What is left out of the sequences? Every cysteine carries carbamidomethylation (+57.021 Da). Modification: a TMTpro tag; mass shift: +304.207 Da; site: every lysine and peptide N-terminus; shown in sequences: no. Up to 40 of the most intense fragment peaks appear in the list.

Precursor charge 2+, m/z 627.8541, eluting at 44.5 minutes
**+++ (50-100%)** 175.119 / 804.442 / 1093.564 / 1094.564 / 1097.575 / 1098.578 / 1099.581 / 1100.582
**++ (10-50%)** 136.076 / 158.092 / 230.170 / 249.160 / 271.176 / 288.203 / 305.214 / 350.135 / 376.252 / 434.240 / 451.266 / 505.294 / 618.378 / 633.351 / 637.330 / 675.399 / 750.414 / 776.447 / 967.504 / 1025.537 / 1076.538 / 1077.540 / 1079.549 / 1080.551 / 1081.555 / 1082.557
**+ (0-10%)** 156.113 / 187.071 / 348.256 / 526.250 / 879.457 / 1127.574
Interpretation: AELGEYIR
P(correct): 99%
PTMs: only the fixed ones
Chemical formula: C50[13C]7H92N12[15N]2O17
Monoisotopic mass: 1253.6940 Da
Precursor mass error: -0.3 ppm
Intensity explained: 45%
Neutral mass: 1253.694 Da
Stretches of unproven order: none
Annotation:
* 136.076 = imm Y
* 158.092 = y1-NH3
* 175.119 = y1
* 187.071 = internal GE
* 271.176 = y2-NH3
* 288.203 = y2
* 305.214 = whole tag
* 348.256 = a1
* 350.135 = internal GEY
* 376.252 = b1
* 434.240 = y3-NH3
* 451.266 = y3
* 505.294 = b2
* 618.378 = b3
* 637.330 = y5
* 675.399 = b4
* 750.414 = y6
* 776.447 = a5
* 804.442 = b5
* 879.457 = y7
* 967.504 = b6

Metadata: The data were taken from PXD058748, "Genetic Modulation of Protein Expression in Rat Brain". The sample comes from Rattus norvegicus. Experimental condition: material: whole brain. Peptides were generated by digestion with trypsin. Instrument and fragmentation method: Orbitrap Fusion, HCD.